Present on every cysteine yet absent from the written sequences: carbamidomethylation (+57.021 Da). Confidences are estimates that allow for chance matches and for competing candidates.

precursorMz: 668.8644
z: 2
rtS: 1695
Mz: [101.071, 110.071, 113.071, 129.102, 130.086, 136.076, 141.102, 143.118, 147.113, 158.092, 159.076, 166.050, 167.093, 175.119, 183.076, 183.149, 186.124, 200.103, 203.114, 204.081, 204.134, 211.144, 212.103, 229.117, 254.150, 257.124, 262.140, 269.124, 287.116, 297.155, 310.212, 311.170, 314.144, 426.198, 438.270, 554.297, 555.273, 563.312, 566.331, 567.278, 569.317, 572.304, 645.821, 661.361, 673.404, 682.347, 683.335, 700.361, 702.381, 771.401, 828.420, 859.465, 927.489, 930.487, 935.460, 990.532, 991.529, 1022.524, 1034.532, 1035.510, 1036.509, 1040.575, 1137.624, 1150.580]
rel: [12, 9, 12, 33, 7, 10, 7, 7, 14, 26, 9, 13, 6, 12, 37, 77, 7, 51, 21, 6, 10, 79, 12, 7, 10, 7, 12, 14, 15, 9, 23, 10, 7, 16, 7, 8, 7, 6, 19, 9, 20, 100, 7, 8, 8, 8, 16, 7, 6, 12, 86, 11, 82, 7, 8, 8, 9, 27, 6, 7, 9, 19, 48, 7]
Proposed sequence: AQPLVGAQPNVDK (confidence 99%)
Theoretical neutral mass: 1335.7147 Da; Mass error: -0.3 ppm; Intensity explained: 70%; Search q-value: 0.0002; Precursor neutral mass: 1335.714 Da
Assignments: imm Q = 101.071, y1-H2O = 129.102, y1-NH3 = 130.086, y1 = 147.113, b2-NH3 = 183.076, int. PL-CO = 183.149, b2 = 200.103, int. PL = 211.144, int. PN = 212.103, int. GAQ = 257.124, y2 = 262.140, b3 = 297.155, int. PLV = 310.212, int. PNV = 311.170, int. PNVD = 426.198, int. QPLV = 438.270, y5-H2O = 554.297, y5-NH3 = 555.273, b6 = 566.331, y11++ = 569.317, y5 = 572.304, y6-H2O = 682.347, y6-NH3 = 683.335, y6 = 700.361, y7 = 771.401, y8 = 828.420, y9 = 927.489, y10 = 1040.575, y11 = 1137.624

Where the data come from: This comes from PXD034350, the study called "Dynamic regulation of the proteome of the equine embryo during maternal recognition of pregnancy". This one is from Equus caballus. Digestion protease: trypsin. For these measurements the instrument was Q Exactive HF and fragmentation was done by HCD.